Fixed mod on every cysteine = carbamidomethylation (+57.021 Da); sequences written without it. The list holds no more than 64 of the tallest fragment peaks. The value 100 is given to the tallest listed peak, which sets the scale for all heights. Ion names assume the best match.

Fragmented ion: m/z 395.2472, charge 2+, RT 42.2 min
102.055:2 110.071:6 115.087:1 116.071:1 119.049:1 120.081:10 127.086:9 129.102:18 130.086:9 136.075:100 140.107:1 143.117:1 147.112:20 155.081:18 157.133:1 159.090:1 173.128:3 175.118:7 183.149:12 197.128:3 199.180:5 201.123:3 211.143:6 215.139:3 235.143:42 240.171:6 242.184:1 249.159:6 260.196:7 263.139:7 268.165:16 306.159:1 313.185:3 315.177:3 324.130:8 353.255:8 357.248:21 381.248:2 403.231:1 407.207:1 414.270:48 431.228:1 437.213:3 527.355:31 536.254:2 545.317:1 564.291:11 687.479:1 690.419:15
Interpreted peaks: 147.112 (y1 +K), 260.196 (y2 +L), 357.248 (y3 +P), 414.270 (y4 +G), 527.355 (y5 +I), 690.419 (y6 +Y), 263.139 (b2 +VY), 129.102 (y1-H2O), 130.086 (y1-NH3), 242.184 (y2-H2O), 235.143 (a2), 127.086 (internal-GP-CO), 155.081 (internal-GP), 183.149 (internal-PL-CO), 211.143 (internal-PL), 268.165 (internal-IGP), 381.248 (internal-IGPL), 431.228 (internal-YIGP), 136.075 (Imm-Y)
First choice: VYIGPLK
Confidence: 99%
Modified residues: none | Monoisotopic mass: 788.4796 Da | Precursor mass error: +0.3 ppm | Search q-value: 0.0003 | Source protein: SPOR domain-containing protein (HMPREF9195_01960, A0AA87NPV5) | Position in protein: 440-446 | Neutral mass: 788.480 Da

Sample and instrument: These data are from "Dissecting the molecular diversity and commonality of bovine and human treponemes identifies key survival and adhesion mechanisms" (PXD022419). Experimental condition: material: cell pellet. Protease for the digest: trypsin. Instrument of acquisition: Q Exactive.